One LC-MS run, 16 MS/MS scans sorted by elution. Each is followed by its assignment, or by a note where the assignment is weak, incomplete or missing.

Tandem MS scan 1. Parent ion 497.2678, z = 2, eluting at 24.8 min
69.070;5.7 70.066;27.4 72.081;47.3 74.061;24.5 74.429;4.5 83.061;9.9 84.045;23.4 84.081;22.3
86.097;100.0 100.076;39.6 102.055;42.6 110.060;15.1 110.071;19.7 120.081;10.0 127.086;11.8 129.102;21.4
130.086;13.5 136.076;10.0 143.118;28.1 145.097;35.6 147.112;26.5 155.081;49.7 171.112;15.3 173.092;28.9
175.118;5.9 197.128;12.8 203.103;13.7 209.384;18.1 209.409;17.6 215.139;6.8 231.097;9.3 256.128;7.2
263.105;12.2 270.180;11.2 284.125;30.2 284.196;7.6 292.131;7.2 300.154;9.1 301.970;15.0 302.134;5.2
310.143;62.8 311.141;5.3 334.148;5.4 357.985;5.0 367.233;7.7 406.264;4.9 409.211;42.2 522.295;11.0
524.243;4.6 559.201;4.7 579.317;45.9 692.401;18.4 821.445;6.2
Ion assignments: 147.112 is y1; 310.143 is y2; 409.211 is y3; 522.295 is y4; 579.317 is y5; 692.401 is y6; 821.445 is y7; 173.092 is b2; 302.134 is b3; 129.102 is y1-H2O; 130.086 is y1-NH3; 292.131 is y2-H2O; 155.081 is b2-H2O; 284.125 is b3-H2O; 145.097 is a2; 143.118 is int. IG-CO; 171.112 is int. IG; 203.103 is int. TE-CO; 231.097 is int. TE; 263.105 is int. VM(+31.99); 270.180 is int. GIV; 284.196 is int. IGI; 300.154 is int. EIG; 72.081 is imm V; 74.061 is imm T; 84.045 is imm E-H2O; 84.081 is imm K-NH3; 86.097 is imm L/I; 102.055 is imm E
Rank 1: ATEIGIVM(+31.99)K 45%; or ATEIGLVM(+31.99)K 45%
I/L variants: identical fragment masses.

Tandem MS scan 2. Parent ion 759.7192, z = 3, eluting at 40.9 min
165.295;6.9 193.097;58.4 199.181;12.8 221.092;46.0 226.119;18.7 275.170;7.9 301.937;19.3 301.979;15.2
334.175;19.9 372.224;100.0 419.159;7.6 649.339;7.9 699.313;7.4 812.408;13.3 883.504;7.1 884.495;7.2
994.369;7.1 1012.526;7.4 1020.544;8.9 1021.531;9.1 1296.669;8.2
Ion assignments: 275.170 is y3; 372.224 is y4; 883.504 is y9; 221.092 is b2; 334.175 is b3; 193.097 is a2; 226.119 is int. PGA; 419.159 is int. M(+15.99)DGV
Rank 1: GYIIDM(+15.99)DGVIYHGNNLLPGAK selected as M+1 90%
Monoisotopic mass: 2275.1307 Da
Backbone bonds with an ion: 5 of 20

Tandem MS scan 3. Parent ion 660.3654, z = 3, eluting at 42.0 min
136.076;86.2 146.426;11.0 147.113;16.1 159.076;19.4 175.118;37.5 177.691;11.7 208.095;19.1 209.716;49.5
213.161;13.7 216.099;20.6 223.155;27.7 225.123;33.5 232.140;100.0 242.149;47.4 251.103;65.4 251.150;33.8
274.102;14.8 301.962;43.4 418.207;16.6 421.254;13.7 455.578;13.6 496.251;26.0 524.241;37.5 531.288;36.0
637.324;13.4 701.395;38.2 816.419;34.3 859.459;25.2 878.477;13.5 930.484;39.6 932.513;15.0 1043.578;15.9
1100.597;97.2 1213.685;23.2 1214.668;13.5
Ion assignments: 175.118 is y1; 232.140 is y2; 418.207 is y4; 531.288 is y5; 701.395 is y7; 859.459 is y9; 930.484 is y10; 1043.578 is y11; 1100.597 is y12; 1213.685 is y13; 242.149 is b2; 878.477 is b8; 225.123 is b2-NH3; 159.076 is int. SA; 216.099 is int. QS; 223.155 is int. LH-CO; 251.150 is int. LH; 274.102 is int. SAD; 421.254 is int. LHIG
Rank 1: IQSADLHIGIASAGLLADGR selected as M+1 99%
Monoisotopic mass: 1977.0643 Da
Backbone bonds with an ion: 11 of 19

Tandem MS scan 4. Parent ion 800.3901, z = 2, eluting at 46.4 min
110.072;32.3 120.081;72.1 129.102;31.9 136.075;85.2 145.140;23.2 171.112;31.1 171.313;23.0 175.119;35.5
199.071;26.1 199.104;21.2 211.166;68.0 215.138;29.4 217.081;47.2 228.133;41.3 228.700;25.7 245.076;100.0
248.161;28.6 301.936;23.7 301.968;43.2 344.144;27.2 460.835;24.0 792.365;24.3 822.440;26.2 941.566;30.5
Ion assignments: 248.161 is y2; 822.440 is y7; 245.076 is b2; 344.144 is b3; 129.102 is y1-H2O; 217.081 is a2; 228.133 is int. VQ; 120.081 is imm F; 136.075 is imm Y
Rank 1: DEVQAYAALQDFTK selected as M+1 60%

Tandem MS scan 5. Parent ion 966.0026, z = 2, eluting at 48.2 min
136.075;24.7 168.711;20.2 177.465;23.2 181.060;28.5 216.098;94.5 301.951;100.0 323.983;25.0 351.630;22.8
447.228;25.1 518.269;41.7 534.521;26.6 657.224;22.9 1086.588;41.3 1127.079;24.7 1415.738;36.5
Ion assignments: 447.228 is y5; 518.269 is y6; 1086.588 is y11; 1415.738 is y14; 216.098 is b2
Rank 1: SQLDASEIDQVLLAGGSAR selected as M+1 90%
Monoisotopic mass: 1928.9803 Da
Backbone bonds with an ion: 5 of 18

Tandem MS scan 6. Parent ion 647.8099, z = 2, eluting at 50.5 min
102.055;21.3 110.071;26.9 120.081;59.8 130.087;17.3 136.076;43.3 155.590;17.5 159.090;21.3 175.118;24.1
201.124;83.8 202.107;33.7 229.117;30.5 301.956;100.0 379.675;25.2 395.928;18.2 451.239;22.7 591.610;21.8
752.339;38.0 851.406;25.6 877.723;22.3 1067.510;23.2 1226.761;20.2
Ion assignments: 175.118 is y1; 752.339 is y5; 851.406 is y6; 229.117 is b2; 201.124 is a2; 159.090 is imm W
Rank 1: DLGSAVWDM(+31.99)IR 80%; or DLGSAVW(+31.99)DMIR 5%
The peaks do not settle the modification site.

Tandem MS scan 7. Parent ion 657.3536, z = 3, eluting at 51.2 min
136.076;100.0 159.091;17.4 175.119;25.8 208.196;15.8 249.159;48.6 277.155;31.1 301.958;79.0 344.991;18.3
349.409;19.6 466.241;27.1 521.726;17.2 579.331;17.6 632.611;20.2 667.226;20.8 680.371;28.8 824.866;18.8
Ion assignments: 175.119 is y1; 466.241 is y3; 579.331 is y4; 680.371 is y5; 277.155 is b2; 249.159 is a2; 136.076 is imm Y
Rank 1: LYIGLSGLASDAQTLYQR selected as M+1 90%
Monoisotopic mass: 1968.0316 Da
Backbone bonds with an ion: 5 of 17

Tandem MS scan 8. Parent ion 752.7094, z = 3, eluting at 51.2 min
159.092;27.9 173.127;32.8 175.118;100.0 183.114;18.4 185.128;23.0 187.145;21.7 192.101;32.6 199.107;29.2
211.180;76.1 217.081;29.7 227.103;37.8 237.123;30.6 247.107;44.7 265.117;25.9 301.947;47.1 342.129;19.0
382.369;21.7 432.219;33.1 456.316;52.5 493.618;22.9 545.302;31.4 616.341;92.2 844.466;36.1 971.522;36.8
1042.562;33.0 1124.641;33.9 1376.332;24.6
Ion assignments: 175.118 is y1; 432.219 is y4; 545.302 is y5; 616.341 is y6; 971.522 is y9; 1042.562 is y10; 265.117 is b2; 247.107 is b2-H2O; 237.123 is a2; 185.128 is int. LA
Rank 1: YTVGTSDFNNLAQNIALAADR selected as M+2 85%
Monoisotopic mass: 2253.1026 Da
Backbone bonds with an ion: 7 of 20

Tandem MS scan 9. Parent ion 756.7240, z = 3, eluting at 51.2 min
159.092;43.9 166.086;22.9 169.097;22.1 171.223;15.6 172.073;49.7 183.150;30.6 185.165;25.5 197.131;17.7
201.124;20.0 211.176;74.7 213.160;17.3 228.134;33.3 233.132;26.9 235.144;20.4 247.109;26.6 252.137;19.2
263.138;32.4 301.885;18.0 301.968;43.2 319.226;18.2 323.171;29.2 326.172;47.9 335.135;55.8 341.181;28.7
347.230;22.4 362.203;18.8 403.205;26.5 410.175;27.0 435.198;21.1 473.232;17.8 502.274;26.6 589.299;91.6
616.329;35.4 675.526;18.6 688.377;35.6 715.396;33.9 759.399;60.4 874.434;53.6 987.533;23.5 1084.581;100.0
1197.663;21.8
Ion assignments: 403.205 is y3; 502.274 is y4; 589.299 is y5; 688.377 is y6; 759.399 is y7; 874.434 is y8; 987.533 is y9; 1084.581 is y10; 1197.663 is y11; 172.073 is b2; 335.135 is b3; 326.172 is int. PLD; 410.175 is int. YVM(+15.99)
Rank 1: GNYVQVYVM(+15.99)LPLDAVSVNNR selected as M+1 99%
Monoisotopic mass: 2266.1416 Da
Backbone bonds with an ion: 11 of 19

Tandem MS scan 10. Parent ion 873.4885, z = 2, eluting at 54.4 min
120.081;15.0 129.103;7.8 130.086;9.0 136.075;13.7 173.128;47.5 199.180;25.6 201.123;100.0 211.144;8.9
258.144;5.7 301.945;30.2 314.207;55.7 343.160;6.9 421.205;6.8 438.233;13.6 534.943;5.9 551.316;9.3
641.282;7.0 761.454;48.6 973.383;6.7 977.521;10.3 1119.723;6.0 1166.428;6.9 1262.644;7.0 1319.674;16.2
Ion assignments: 438.233 is y3; 551.316 is y4; 761.454 is y6; 977.521 is y8; 1262.644 is y11; 1319.674 is y12; 201.123 is b2; 314.207 is b3; 129.103 is y1-H2O; 130.086 is y1-NH3; 421.205 is y3-NH3; 173.128 is a2; 211.144 is int. PL; 343.160 is int. IGN(+0.98)G; 136.075 is imm Y
Rank 1: SLLIGN(+0.98)GLTDPLIQYK 85%
Monoisotopic mass: 1744.9611 Da
Backbone bonds with an ion: 8 of 15

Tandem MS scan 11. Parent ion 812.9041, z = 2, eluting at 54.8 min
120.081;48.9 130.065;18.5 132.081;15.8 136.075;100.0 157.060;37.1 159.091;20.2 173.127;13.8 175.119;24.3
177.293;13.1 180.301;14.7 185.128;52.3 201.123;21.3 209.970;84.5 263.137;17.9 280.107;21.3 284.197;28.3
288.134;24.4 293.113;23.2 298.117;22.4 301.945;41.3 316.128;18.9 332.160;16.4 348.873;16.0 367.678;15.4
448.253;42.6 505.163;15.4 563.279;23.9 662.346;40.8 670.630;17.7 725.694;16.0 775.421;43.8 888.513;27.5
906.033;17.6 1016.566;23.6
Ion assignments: 175.119 is y1; 448.253 is y4; 563.279 is y5; 662.346 is y6; 775.421 is y7; 888.513 is y8; 1016.566 is y9; 316.128 is b2; 332.160 is y3-NH3; 298.117 is b2-H2O; 288.134 is a2; 293.113 is int. YE; 136.075 is imm Y; 159.091 is imm W
Rank 1: EWYEQLIVDVSSR selected as M+1 99%
Monoisotopic mass: 1622.7940 Da
Backbone bonds with an ion: 8 of 12

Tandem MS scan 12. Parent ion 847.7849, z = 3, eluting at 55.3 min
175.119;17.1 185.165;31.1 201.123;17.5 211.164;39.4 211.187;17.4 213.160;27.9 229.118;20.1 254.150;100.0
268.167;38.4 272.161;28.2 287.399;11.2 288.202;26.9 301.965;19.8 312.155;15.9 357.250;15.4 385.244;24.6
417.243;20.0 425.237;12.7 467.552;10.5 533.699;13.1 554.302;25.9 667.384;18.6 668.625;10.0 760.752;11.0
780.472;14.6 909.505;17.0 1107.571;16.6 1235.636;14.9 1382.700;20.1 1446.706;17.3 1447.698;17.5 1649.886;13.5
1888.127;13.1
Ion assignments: 175.119 is y1; 288.202 is y2; 417.243 is y3; 554.302 is y4; 667.384 is y5; 780.472 is y6; 909.505 is y7; 1446.706 is y11; 272.161 is b3; 385.244 is b4; 1107.571 is y9-CH4SO; 1235.636 is y10-CH4SO; 1382.700 is y11-CH4SO; 254.150 is b3-H2O; 357.250 is a4; 185.165 is int. VL-CO; 201.123 is int. TV; 213.160 is int. VL; 229.118 is int. VE; 268.167 is int. PAV; 1447.698 is y11+i
Rank 1: ATVLVETLPAVFQM(+15.99)DEILHELR selected as M+1 90%
Monoisotopic mass: 2539.3356 Da
Backbone bonds with an ion: 10 of 21

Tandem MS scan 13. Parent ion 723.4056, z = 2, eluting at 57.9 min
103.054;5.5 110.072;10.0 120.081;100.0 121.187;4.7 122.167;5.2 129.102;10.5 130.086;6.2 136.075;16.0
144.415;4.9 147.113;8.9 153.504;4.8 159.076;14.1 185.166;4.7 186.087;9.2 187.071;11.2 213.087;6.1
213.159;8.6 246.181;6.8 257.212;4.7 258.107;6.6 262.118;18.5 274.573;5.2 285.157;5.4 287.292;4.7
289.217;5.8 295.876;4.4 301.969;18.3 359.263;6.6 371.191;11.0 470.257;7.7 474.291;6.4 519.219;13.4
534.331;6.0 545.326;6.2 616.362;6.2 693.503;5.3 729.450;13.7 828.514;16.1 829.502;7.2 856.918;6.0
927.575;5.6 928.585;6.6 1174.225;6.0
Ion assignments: 147.113 is y1; 246.181 is y2; 359.263 is y3; 474.291 is y4; 545.326 is y5; 616.362 is y6; 729.450 is y7; 828.514 is y8; 927.575 is y9; 187.071 is b2; 519.219 is b5; 129.102 is y1-H2O; 130.086 is y1-NH3; 159.076 is a2; 185.166 is int. VL-CO; 186.087 is int. NA; 213.159 is int. VL; 258.107 is int. AAN(+0.98); 262.118 is int. FN; 285.157 is int. NAV; 371.191 is int. LAAN(+0.98); 120.081 is imm F
Rank 1: DAFNAVVLAAN(+0.98)IVK 99%
Monoisotopic mass: 1444.7926 Da
Backbone bonds with an ion: 10 of 13

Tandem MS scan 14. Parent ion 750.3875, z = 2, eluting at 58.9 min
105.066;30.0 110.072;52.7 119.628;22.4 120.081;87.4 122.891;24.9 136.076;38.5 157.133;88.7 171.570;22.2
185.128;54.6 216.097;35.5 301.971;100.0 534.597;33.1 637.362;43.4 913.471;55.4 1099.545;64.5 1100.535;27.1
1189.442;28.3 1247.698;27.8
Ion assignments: 637.362 is y5; 913.471 is y7; 1099.545 is y8; 185.128 is b2; 157.133 is a2; 216.097 is int. SQ; 120.081 is imm F
Rank 1: AISQWFELFTTR selected as M+1 85%
Monoisotopic mass: 1497.7616 Da
Backbone bonds with an ion: 4 of 11

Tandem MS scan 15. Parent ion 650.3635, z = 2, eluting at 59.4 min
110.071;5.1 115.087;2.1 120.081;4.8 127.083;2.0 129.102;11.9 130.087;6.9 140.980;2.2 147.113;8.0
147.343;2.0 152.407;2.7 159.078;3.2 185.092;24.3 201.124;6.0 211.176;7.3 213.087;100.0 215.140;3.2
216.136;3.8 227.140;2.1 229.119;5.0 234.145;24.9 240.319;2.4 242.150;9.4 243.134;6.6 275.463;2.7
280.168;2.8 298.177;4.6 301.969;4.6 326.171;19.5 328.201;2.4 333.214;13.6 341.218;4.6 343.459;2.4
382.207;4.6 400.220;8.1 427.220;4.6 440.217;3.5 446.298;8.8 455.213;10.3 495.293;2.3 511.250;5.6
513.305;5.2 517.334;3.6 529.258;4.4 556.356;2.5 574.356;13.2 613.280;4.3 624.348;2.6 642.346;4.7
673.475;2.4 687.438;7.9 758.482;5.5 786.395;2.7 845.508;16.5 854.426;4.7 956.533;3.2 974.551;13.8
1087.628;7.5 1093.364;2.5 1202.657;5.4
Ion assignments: 147.113 is y1; 234.145 is y2; 333.214 is y3; 446.298 is y4; 517.334 is y5; 574.356 is y6; 687.438 is y7; 758.482 is y8; 845.508 is y9; 974.551 is y10; 1087.628 is y11; 1202.657 is y12; 213.087 is b2; 326.171 is b3; 455.213 is b4; 613.280 is b6; 854.426 is b9; 129.102 is y1-H2O; 130.087 is y1-NH3; 216.136 is y2-H2O; 956.533 is y10-H2O; 185.092 is a2; 298.177 is a3; 427.220 is a4; 159.078 is int. SA; 201.124 is int. DI-CO; 215.140 is int. IE-CO; 229.119 is int. DI; 242.150 is int. ALG; 243.134 is int. IE; 341.218 is int. GAIV
Rank 1: PDIESALGAIVSK 99%
Monoisotopic mass: 1298.7082 Da
Backbone bonds with an ion: 12 of 12
Specificity: one end was not made by the enzyme

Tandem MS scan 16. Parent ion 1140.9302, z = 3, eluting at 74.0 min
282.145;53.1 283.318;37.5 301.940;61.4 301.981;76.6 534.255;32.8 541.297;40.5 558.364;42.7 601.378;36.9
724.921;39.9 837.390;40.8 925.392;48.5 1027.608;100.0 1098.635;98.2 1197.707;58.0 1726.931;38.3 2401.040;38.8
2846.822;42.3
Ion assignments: 558.364 is y5; 1027.608 is y10; 1098.635 is y11; 1197.707 is y12; 925.392 is b8; 541.297 is int. PTTVAA
Rank 1: FGDDYVDIDPVGAAIDTGSSLLVAPTTVAALINK selected as M+2 60%

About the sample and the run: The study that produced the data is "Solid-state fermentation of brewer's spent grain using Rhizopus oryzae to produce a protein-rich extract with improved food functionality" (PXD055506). The study's record names Hordeum vulgare and Rhizopus arrhizus. enzyme=trypsin. Instrument and fragmentation method: Q Exactive HF, HCD.